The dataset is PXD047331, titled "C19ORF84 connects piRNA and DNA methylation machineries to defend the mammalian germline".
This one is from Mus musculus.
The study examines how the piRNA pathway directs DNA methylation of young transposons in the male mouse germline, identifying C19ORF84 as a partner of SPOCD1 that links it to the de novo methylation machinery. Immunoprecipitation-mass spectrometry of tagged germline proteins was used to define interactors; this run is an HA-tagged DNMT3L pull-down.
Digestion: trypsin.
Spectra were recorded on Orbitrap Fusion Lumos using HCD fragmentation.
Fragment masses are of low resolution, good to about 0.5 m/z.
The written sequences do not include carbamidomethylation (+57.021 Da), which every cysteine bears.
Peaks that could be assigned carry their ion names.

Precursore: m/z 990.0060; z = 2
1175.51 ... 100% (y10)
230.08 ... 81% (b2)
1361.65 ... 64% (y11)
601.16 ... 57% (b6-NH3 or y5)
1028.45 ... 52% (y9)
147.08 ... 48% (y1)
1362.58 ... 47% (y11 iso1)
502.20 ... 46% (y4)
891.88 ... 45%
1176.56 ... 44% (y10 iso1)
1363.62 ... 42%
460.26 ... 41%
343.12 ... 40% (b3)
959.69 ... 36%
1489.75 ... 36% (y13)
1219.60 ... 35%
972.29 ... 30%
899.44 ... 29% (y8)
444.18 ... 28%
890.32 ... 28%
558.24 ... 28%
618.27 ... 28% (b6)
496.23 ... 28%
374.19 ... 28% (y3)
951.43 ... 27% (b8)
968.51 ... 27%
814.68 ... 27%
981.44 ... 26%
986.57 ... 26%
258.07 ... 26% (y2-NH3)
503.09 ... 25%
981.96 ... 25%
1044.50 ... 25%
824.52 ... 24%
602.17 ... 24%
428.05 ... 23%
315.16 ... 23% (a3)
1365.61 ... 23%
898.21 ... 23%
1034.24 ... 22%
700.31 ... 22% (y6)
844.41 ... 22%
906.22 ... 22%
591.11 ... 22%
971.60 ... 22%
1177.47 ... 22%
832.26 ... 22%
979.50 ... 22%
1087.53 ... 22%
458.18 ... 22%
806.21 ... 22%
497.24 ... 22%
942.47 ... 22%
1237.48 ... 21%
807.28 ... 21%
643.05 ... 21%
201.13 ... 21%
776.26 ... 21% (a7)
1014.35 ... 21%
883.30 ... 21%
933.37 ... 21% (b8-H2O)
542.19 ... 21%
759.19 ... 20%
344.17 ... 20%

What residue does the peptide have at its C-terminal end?
Residue: lysine (K).

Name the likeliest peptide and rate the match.
DNIFGAWFEAQVVQVQK
Confidence: 0.99

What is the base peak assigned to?
For m/z 1175.51, the assignment is y10: the last 10 residues (FEAQVVQVQK), charge 1+.

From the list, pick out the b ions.
b2, b3, b6 and b8.